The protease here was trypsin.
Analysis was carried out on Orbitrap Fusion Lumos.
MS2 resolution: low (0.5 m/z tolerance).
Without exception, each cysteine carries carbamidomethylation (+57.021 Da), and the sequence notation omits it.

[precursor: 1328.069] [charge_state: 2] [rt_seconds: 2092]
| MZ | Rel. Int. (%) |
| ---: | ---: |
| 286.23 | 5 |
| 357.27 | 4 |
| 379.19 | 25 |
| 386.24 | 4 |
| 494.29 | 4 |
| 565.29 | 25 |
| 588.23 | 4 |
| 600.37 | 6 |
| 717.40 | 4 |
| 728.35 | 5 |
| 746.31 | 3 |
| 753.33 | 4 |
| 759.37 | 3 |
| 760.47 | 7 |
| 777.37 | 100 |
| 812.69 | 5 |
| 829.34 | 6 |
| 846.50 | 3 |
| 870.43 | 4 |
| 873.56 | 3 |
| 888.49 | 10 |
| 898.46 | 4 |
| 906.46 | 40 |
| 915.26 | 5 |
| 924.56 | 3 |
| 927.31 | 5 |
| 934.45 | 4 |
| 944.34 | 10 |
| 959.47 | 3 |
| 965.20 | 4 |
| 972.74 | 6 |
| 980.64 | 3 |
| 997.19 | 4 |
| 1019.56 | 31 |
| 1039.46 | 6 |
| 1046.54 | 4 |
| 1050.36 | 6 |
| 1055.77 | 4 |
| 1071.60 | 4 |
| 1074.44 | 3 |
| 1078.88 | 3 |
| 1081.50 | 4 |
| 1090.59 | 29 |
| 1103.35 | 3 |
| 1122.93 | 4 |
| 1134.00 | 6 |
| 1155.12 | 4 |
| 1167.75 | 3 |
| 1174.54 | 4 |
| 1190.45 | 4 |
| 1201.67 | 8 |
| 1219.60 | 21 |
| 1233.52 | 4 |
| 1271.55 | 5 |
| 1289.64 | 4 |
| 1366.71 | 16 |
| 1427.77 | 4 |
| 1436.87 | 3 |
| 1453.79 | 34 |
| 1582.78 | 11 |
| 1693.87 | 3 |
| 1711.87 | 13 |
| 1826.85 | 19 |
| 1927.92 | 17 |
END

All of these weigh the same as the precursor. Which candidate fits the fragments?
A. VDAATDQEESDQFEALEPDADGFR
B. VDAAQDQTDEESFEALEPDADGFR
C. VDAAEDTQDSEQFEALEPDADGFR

Pick B, VDAAQDQTDEESFEALEPDADGFR.

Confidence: 99%
Interpreted peaks: {"b3": 286.23, "b4": 357.27, "y3": 379.19, "y4": 494.29, "y5": 565.29, "b6": 600.37, "b7": 728.35, "y7-H2O": 759.37, "y7-NH3": 760.47, "y7": 777.37, "b8": 829.34, "y8-H2O": 888.49, "y8": 906.46, "b9-NH3": 927.31, "b9": 944.34, "y9": 1019.56, "y10": 1090.59, "a11": 1174.54, "y11-H2O": 1201.67, "y11": 1219.60, "b12-H2O": 1271.55, "b12": 1289.64, "y12": 1366.71, "y13": 1453.79, "y14": 1582.78, "y15-H2O": 1693.87, "y15": 1711.87, "y16": 1826.85, "y17": 1927.92}